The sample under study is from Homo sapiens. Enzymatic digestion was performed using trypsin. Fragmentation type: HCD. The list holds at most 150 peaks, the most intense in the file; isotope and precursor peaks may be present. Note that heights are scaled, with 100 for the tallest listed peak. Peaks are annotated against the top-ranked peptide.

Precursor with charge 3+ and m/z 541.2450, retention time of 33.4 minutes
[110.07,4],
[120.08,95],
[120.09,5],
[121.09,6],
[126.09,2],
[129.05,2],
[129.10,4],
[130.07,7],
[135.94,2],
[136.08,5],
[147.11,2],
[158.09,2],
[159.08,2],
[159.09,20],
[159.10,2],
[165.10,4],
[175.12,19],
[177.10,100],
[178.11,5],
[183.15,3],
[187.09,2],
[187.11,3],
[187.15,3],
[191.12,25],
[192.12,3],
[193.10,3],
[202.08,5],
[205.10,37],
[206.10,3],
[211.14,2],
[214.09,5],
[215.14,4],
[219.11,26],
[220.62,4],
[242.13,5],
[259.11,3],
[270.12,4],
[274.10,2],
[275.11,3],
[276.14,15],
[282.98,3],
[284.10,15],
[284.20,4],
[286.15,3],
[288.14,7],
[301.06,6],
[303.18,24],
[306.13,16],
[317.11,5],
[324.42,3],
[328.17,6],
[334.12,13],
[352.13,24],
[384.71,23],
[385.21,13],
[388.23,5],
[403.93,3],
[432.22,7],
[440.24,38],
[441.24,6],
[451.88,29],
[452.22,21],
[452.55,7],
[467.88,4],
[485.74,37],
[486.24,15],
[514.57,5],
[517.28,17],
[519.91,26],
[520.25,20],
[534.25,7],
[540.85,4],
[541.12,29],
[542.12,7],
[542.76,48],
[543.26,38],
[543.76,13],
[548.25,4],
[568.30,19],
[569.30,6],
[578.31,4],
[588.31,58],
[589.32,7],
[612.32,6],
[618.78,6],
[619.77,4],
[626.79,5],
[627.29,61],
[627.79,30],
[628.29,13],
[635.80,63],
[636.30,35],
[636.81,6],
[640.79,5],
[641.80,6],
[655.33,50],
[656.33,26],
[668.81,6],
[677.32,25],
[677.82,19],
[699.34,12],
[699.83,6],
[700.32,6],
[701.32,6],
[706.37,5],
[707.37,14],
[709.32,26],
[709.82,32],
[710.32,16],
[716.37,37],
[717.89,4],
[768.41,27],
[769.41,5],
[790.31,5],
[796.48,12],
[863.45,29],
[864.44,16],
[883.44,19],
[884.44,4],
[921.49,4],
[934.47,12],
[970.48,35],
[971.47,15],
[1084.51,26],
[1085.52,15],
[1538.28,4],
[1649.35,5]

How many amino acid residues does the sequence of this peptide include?
13 residues in total.

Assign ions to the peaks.
Imm-H 110.07; Imm-F 120.08; Imm-F 13C 121.09; y1-NH3 158.09; Imm-W 159.09; y1 175.12; a2 177.10; a2 13C 178.11; b2-H2O 187.09; int. NS 202.08; b2 205.10; b2 13C 206.10; y3++ 220.62; y4-NH3++ 276.14; y2-NH3 286.15; b3-CH4SO 288.14; y2 303.18; int. NSD 317.11; y5++ 328.17; b3-H2O 334.12; b3 352.13; y6++ 384.71; y6++ 13C 385.21; y3 440.24; y3 13C 441.24; y8++ 485.74; y8++ 13C 486.24; precursor-CH4SO+++ 519.91; precursor-CH4SO+++ 13C 520.25; y9-NH3++ 534.25; y4 568.30; y4 13C 569.30; y10-H2O++ 626.79; y10-NH3++ 627.29; y10-NH3++ 13C 627.79; y10-NH3++ 13C2 628.29; y10++ 635.80; y10++ 13C 636.30; y10++ 13C2 636.81; y5 655.33; y5 13C 656.33; y11-CH4SO++ 677.32; y11-CH4SO++ 13C 677.82; y11-H2O++ 700.32; y11++ 709.32; y11++ 13C 709.82; y11++ 13C2 710.32; y6 768.41; y6 13C 769.41; b7-CH4SO 790.31; y7 883.44; y8 970.48; y8 13C 971.47; y9 1084.51; y9 13C 1085.52

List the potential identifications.
  GFM(+15.99)WNSDLSQHQR [99%]

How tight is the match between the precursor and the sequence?
The mass error is +1.8 ppm, as the calculated m/z is 541.2441.

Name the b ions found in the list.
b2 and b3.

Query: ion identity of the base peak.
The signal at m/z 177.10 corresponds to a2, namely the first 2 residues (GF), charge 1+, minus CO.